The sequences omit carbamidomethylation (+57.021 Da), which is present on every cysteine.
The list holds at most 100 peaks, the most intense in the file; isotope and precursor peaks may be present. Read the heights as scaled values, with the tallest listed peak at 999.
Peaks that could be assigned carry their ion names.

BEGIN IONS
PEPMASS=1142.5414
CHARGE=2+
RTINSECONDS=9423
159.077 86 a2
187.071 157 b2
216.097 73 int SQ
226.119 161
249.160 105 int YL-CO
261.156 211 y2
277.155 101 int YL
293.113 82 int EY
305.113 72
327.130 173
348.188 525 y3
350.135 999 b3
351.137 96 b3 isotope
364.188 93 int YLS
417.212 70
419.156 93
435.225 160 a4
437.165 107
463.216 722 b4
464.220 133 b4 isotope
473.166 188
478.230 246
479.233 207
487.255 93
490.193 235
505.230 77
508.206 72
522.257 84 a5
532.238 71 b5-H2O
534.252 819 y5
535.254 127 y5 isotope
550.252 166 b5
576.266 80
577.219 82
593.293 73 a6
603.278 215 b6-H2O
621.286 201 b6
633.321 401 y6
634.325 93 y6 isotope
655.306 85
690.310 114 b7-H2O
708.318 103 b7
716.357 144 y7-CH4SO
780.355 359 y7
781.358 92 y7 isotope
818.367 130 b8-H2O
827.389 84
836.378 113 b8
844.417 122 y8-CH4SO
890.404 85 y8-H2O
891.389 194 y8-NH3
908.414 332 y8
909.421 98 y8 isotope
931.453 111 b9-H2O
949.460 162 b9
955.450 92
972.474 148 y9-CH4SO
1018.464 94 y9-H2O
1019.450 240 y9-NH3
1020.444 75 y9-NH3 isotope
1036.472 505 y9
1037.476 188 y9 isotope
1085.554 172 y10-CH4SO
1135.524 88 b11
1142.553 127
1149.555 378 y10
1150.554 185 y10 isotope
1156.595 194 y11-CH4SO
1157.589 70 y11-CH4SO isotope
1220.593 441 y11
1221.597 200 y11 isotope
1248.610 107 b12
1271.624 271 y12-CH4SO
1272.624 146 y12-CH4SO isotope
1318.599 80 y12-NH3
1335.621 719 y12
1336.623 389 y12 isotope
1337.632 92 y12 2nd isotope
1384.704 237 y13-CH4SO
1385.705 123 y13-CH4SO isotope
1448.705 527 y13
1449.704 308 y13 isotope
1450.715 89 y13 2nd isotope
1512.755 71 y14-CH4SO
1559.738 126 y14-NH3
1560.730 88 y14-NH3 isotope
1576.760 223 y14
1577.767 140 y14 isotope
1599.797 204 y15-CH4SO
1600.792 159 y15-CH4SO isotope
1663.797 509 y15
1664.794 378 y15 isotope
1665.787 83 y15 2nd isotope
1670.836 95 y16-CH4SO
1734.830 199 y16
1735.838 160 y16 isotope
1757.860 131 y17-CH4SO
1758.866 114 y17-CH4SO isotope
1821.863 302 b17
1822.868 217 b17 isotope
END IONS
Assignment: GEYLSASQLDALQQM[+15.9949]VADSNK (confidence 0.99)
Mods: oxidation on M15 | Calculated monoisotopic mass: 2283.0689 Da | Precursor error: -0.3 ppm | Share of listed intensity explained: 88%

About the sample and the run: Sample source (organism): Phormidium sp. OSCR. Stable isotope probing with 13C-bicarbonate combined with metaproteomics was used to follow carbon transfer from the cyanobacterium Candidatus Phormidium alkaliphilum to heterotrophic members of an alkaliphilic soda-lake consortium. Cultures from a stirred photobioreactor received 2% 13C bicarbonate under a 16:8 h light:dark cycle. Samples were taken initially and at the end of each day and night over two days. Sample details: material: cell pellet; treatment: 13C-bicarbonate (2% 13C); setting: stirred photobioreactor, 16:8 h light:dark. The peptides come from proteins digested with trypsin. The mass spectrometer used was Q Exactive, with HCD as the fragmentation method.